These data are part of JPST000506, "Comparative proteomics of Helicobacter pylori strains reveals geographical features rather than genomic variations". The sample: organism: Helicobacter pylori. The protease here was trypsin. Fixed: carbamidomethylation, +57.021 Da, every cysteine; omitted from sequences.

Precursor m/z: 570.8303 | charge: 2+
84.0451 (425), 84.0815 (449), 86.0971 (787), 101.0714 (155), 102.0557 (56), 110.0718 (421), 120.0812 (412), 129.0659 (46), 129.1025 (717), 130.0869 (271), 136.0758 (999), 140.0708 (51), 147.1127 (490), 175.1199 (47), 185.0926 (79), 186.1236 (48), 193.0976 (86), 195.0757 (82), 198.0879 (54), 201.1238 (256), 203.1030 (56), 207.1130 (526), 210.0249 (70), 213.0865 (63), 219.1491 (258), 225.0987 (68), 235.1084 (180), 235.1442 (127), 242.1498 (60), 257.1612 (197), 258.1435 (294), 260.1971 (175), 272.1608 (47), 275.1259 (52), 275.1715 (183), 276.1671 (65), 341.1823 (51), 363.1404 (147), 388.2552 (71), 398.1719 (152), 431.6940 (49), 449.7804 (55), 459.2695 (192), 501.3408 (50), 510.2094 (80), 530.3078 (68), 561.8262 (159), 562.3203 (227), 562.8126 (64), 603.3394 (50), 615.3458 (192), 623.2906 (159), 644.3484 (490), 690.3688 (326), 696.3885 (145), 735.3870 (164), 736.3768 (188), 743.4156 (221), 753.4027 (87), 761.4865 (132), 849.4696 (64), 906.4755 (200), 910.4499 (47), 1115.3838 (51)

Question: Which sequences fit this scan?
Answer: QNHFLLIQK
Confidence: almost certain

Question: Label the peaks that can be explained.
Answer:
ion	m/z
imm. Q-NH3	84.0451
imm. K-NH3	84.0815
imm. L/I	86.0971
a1	101.0714
imm. H	110.0718
imm. F	120.0812
y1-H2O	129.1025
y1-NH3	130.0869
y1	147.1127
b2-H2O	225.0987
y2-H2O	257.1612
y2-NH3	258.1435
y2	275.1715
b3-NH3	363.1404
y3	388.2552
y7(2+)	449.7804
y4	501.3408
b4-NH3	510.2094
precursor-H2O(2+)	561.8262
precursor-NH3(2+)	562.3203
b5-NH3	623.2906
b6-H2O	735.3870
b6-NH3	736.3768
b6	753.4027
y6	761.4865
b7-NH3	849.4696

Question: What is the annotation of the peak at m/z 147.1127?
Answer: The signal at m/z 147.1127 is annotated y1: the last residue (K), charge 1+.

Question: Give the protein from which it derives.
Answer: DUF697 domain-containing protein (EC547_00310, A0AB37V2C5, Helicobacter pylori), residues 106 to 114; it is shared, with other genes numbering 6.